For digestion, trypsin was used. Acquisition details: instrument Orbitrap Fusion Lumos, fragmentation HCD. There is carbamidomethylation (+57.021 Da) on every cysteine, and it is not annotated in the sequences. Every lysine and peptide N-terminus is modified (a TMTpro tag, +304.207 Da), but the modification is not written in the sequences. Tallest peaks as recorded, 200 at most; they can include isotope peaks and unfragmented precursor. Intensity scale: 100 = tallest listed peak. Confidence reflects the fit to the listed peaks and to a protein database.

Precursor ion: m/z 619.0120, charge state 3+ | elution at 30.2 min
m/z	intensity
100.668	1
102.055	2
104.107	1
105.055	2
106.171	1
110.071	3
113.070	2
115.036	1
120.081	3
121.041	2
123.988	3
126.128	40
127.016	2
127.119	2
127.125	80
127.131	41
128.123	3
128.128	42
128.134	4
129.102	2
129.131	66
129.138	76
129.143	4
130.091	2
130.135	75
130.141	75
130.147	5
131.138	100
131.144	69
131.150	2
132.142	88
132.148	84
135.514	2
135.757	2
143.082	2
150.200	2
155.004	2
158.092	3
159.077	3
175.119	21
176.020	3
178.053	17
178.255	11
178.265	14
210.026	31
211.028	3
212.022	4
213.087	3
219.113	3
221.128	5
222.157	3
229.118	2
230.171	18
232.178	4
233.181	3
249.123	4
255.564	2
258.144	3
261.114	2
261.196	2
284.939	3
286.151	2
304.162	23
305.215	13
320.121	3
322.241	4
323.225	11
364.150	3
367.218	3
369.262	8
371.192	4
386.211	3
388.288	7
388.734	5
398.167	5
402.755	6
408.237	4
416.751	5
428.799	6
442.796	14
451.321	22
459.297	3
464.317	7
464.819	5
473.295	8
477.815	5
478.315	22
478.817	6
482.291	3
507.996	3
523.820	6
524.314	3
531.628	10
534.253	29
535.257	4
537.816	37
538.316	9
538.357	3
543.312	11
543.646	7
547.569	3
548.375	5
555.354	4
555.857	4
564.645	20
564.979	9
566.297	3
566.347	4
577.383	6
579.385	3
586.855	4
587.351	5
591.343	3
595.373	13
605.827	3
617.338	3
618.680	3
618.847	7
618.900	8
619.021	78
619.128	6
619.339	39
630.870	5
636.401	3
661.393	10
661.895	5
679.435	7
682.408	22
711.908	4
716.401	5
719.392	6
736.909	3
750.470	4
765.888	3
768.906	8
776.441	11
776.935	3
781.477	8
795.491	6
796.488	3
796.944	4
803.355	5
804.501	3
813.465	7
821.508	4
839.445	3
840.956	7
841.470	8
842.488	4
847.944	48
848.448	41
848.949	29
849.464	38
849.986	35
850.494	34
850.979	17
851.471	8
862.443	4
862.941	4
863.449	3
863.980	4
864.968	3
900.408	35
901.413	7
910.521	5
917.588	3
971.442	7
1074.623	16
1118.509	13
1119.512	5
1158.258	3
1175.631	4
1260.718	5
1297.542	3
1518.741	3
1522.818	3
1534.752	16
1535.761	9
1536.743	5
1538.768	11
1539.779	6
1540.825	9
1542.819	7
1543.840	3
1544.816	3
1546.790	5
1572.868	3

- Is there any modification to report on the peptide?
  No.

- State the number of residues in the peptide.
  The peptide has 11 residues.

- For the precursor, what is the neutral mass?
  1854.014 Da. Working: subtract the proton mass 1.00728 from the m/z, then multiply by 3.

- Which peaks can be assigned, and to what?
  102.06 → immonium E
120.08 → immonium F
126.13 → tag reporter
127.12 → tag reporter
127.13 → tag reporter
127.13 → tag reporter
128.12 → tag reporter
128.13 → tag reporter
128.13 → tag reporter
129.13 → tag reporter
129.14 → tag reporter
129.14 → tag reporter
130.14 → tag reporter
130.14 → tag reporter
130.15 → tag reporter
131.14 → tag reporter
131.14 → tag reporter
131.15 → tag reporter
132.14 → tag reporter
132.15 → tag reporter
158.09 → y(1)-NH3
175.12 → y(1)
286.15 → y(2)-H2O
304.16 → y(2)
305.22 → cleaved tag
369.26 → b(1)(2+)
442.80 → b(2)(2+)
478.32 → b(3)(2+)
478.82 → b(3)(2+) isotope
534.25 → y(4)
535.26 → y(4) isotope
555.35 → b(5)(2+)
555.86 → b(5)(2+) isotope
661.39 → b(7)(2+)
661.90 → b(7)(2+) isotope
776.44 → b(9)(2+)
803.36 → y(7)
840.96 → b(10)(2+)
900.41 → y(8)
901.41 → y(8) isotope
971.44 → y(9)
1118.51 → y(10)
1119.51 → y(10) isotope

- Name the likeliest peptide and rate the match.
  KFAPGPDTEER (prob. 99%)

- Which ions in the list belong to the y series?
  y1, y2, y4, y7, y8, y9 and y10.